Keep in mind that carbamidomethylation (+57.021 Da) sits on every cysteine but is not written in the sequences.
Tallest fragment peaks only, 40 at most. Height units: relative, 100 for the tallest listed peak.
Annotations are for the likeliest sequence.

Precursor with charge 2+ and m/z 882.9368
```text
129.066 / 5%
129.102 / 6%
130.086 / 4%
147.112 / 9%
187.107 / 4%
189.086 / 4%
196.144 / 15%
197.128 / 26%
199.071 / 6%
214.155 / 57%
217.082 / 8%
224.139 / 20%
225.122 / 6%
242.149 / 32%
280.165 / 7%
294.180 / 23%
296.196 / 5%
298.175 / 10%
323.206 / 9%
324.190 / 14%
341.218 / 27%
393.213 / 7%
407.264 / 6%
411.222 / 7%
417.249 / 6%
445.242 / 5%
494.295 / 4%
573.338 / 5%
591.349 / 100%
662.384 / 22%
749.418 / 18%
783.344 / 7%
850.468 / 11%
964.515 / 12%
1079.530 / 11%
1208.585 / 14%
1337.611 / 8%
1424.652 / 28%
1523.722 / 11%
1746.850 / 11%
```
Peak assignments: 147.112 (y1), 294.180 (y2), 407.264 (y3), 494.295 (y4), 591.349 (y5), 662.384 (y6), 749.418 (y7), 850.468 (y8), 964.515 (y9), 1079.530 (y10), 1208.585 (y11), 1337.611 (y12), 1424.652 (y13), 1523.722 (y14), 242.149 (b2), 341.218 (b3), 129.102 (y1-H2O), 130.086 (y1-NH3), 573.338 (y5-H2O), 224.139 (b2-H2O), 225.122 (b2-NH3), 323.206 (b3-H2O), 324.190 (b3-NH3), 411.222 (b4-NH3), 783.344 (b7-H2O), 214.155 (a2), 187.107 (internal VS), 189.086 (internal TS), 199.071 (internal SE-H2O), 217.082 (internal SE), 280.165 (internal PSL-H2O), 298.175 (internal PSL), 445.242 (internal PSLF)
What it could be: {"QLVSEEDNTSAPSLFK": 0.99}
Mods: none
Formula: C76H121N19O29
Mass error: +0.7 ppm
Share of listed intensity explained: 87%
Cleavages seen: 14 of 15
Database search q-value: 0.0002
Measured neutral mass: 1763.859 Da
Order taken from the database: Q1-L2

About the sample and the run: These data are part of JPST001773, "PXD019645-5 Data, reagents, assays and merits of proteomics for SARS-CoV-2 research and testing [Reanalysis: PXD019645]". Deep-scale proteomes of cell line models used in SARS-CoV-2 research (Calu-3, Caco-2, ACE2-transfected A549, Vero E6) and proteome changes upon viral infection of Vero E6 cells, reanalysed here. Enzymatic digestion was performed using trypsin. The experiment used Orbitrap Fusion Lumos as its mass spectrometer.